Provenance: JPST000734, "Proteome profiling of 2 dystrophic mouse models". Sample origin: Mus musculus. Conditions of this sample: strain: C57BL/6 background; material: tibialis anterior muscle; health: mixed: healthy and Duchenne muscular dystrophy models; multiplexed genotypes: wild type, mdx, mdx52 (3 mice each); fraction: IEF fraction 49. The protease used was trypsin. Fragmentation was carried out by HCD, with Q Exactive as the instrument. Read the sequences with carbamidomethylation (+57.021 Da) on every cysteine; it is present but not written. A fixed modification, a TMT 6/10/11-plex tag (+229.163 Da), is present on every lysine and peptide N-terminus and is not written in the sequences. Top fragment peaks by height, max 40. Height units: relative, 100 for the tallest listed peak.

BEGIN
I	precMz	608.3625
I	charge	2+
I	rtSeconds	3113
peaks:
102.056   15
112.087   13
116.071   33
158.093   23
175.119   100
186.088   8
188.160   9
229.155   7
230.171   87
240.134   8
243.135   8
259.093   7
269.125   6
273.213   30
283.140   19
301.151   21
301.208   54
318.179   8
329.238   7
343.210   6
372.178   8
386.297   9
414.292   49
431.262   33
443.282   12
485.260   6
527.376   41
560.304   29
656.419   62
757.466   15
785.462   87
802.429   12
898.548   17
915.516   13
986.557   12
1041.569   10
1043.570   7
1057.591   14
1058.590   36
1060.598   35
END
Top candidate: ALLEEIE(me)R
Confidence: 0.90
Not ruled out: none
Modified residues: methylation on E7
Molecular formula: C51[13C]4H95N12[15N]O17
Error: +2.6 ppm
Share of listed intensity explained: 76%
Bonds covered: 7 of 7
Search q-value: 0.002
Observed mass: 1214.710 Da
Residues whose order the peaks leave open: none
Assignments: y1 = 175.119; b5 = 785.462; whole tag = 230.171; b4 = 656.419; b1 = 301.208; b2 = 414.292; b3 = 527.376; y3 = 431.262; a1 = 273.213; y4 = 560.304; y1-NH3 = 158.093; y2-NH3 = 301.151; b6 = 898.548; immonium E = 102.056; a5 = 757.466; y7 = 915.516; immonium R-NH3 = 112.087; y6 = 802.429; a2 = 386.297; internal-LE = 243.135; internal-LEE = 372.178; y2 = 318.179; internal-EE = 259.093; internal-LLEE = 485.260